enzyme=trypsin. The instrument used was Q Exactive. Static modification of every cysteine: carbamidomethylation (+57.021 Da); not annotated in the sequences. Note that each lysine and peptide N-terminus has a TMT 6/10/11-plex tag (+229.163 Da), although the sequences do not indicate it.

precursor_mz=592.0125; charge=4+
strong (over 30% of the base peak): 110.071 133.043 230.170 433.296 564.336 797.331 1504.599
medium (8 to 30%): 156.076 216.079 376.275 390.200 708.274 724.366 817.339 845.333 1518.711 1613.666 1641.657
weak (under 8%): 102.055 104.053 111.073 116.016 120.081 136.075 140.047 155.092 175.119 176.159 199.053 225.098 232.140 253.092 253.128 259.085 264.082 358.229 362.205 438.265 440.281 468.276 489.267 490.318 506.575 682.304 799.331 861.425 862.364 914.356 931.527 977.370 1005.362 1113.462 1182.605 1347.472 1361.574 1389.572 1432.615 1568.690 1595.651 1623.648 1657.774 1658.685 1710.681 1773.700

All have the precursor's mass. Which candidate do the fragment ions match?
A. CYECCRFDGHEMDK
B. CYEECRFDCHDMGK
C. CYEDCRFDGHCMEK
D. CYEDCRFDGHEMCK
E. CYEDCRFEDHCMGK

E fits best. Matches (b and y ions) = 3 for A, 6 for B, 6 for C, 6 for D and 13 for E.

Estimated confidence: 99%
Annotation:
- 376.275: y1
- 433.296: y2
- 564.336: y3
- 724.366: y4
- 861.425: y5
- 1568.690: y10
- 390.200: b1
- 682.304: b3
- 797.331: b4
- 1113.462: b6
- 1389.572: b8
- 1504.599: b9
- 1641.657: b10
- 1623.648: b10-H2O
- 362.205: a1
- 1361.574: a8
- 1613.666: a10
- 225.098: internal-DH-CO
- 253.092: internal-DH
- 102.055: imm E
- 104.053: imm M
- 110.071: imm H
- 120.081: imm F
- 133.043: imm C(cam)
- 136.075: imm Y
- 230.170: cleaved tag
- 111.073: imm H iso1